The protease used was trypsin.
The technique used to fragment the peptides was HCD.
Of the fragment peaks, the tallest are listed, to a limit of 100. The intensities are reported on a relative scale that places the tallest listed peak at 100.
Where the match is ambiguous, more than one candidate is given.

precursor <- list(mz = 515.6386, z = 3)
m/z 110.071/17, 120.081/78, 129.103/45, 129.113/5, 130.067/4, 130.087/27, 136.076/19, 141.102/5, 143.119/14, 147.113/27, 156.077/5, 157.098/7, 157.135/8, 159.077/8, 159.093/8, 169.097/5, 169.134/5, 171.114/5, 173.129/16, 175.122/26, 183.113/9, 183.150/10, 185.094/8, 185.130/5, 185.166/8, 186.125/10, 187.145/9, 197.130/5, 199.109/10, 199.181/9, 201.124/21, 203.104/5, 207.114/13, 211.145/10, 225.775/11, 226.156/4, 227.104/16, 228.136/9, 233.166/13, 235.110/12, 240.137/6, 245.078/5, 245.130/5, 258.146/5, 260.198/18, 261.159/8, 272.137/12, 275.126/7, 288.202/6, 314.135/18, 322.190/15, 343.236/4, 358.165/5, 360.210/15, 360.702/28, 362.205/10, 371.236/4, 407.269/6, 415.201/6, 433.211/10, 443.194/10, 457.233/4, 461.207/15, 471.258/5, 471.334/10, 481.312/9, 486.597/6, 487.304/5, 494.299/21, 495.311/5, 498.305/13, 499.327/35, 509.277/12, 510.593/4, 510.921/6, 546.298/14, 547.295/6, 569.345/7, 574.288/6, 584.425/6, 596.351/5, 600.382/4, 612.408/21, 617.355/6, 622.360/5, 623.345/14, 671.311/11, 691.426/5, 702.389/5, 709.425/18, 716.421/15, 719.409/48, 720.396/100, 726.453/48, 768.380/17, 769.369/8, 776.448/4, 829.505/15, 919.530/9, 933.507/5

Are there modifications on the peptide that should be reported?
No modifications to list.

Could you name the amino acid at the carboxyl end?
Lysine (K).

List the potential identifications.
  KLGSILNVPESFLK (prob. 0.99)

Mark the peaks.
y6 = 720.40, immonium F = 120.08, b7 = 726.45, y1-18 = 129.10, b5 = 499.33, y6^2 = 360.70, y1 = 147.11, y1-17 = 130.09, y4 = 494.30, b6 = 612.41, b7-17 = 709.43, int PES = 314.14, y2 = 260.20, int PESF = 461.21, y5 = 623.35, a5 = 471.33, b5-18 = 481.31, y3 = 407.27, int LGS-18 = 240.14, int PESFL = 574.29, y8 = 933.51, b3-18^2 = 141.10, int LGS = 258.15, y6-18 = 702.39